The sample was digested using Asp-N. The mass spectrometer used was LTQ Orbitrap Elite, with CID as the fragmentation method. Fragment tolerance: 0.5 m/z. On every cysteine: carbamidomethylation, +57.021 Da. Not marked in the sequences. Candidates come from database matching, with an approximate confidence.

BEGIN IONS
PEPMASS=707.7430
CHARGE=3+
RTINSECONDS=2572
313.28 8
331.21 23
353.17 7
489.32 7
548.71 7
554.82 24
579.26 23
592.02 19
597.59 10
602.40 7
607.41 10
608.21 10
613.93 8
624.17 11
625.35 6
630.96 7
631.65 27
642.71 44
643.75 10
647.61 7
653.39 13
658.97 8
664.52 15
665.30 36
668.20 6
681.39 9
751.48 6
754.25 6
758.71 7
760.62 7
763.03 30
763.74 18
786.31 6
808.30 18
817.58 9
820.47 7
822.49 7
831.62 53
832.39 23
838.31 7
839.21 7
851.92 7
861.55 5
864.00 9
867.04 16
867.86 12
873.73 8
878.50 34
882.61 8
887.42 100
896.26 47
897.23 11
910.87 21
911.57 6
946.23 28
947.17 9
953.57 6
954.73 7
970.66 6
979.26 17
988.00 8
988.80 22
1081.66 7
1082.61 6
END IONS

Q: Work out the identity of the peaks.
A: 313.28 -> y3-H2O; 331.21 -> y3; 489.32 -> y5; 554.82 -> y16³⁺; 579.26 -> b6-H2O; 602.40 -> y6; 613.93 -> y12²⁺; 642.71 -> y13²⁺; 760.62 -> b15²⁺; 763.03 -> y15²⁺; 820.47 -> b8-H2O; 831.62 -> y16²⁺; 838.31 -> b8; 867.04 -> y17²⁺; 878.50 -> b9-NH3; 887.42 -> b18-H2O²⁺ or b18-NH3²⁺; 896.26 -> b18²⁺; 910.87 -> y18²⁺; 946.23 -> y19²⁺; 953.57 -> y9-NH3; 970.66 -> y9; 979.26 -> b20-H2O²⁺

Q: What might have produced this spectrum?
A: ETASAHLKGGAKRVIISAPSK
Conf.: near certain

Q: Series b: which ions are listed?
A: b8, b15 and b18.